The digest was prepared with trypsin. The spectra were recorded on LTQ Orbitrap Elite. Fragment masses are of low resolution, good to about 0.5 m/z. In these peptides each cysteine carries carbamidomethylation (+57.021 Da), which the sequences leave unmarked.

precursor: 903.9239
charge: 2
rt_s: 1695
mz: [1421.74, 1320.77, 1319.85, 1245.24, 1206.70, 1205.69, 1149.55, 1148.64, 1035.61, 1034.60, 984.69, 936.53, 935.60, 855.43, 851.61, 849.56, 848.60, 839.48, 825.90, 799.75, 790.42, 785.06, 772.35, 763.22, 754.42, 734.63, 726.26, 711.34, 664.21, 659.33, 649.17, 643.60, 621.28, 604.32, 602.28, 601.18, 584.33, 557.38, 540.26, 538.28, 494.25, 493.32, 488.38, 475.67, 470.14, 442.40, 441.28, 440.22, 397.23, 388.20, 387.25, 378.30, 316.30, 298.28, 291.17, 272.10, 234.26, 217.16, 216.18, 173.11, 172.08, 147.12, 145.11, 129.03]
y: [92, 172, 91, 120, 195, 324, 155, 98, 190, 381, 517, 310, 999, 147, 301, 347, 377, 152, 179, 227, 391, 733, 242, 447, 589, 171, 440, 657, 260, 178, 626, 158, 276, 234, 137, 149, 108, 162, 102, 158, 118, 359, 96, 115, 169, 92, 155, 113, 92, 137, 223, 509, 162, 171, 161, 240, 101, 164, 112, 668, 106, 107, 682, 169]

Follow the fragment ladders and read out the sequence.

In neutral form, the 2+ precursor at m/z 903.9239 has a mass of 1805.833 Da.

y fragments, read from the C-terminus, starting with one water and one proton (19.018):
y1 147.12: +128.10 = K/Q
y2 234.26: +87.14 = S
y3 291.17: +56.91 = G
y4 378.30: +87.13 = S
y5 493.32: +115.02 = D
y6 621.28: +127.96 = K/Q
y7 734.63: +113.35 = L/I
y? 848.60: +113.97 = a gap consistent with N, or G + G
y? 935.60: +87.00 = S
y? 1034.60: +99.00 = V
y? 1148.64: +114.04 = N
y? 1205.69: +57.05 = G
y? 1319.85: +114.16 = N
Step from the last y ion to MH+: 486.99 = a gap that this step does not resolve

b series | from N-terminus | start H+ (1.007):
b2 173.11: +172.10 = maybe A + T, or D + G; order not shown
b3 272.10: +98.99 = V
b4 387.25: +115.15 = D
b5 488.38: +101.13 = T
b7 659.33: +170.95 = maybe G + N; order not shown

These steps get as far as <gap 172.10>VDTNGNVS<gap 113.97>L(K/Q)DSGS(K/Q), leaving the gaps open. I and L are not distinguished.

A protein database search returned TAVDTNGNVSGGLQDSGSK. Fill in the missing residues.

172.10 Da is TA, whose residues add up to 172.085.
113.97 Da is GG, whose residues add up to 114.043.
Its calculated mass is 1805.839 Da, and the precursor gives 1805.833.

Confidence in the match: near certain
Peaks accounted for:
145.11 a_2
147.12 y_1
173.11 b_2
216.18 y_2-H2O
217.16 y_2-NH3
234.26 y_2
272.10 b_3
291.17 y_3
378.30 y_4
387.25 b_4
470.14 b_5-H2O
488.38 b_5
493.32 y_5
494.25 y_5 13C
584.33 b_6-H2O
604.32 y_6-NH3
621.28 y_6
659.33 b_7
734.63 y_7
848.60 y_9
855.43 b_9-NH3
935.60 y_10
936.53 y_10 13C
1034.60 y_11
1035.61 y_11 13C
1148.64 y_12
1205.69 y_13
1206.70 y_13 13C
1319.85 y_14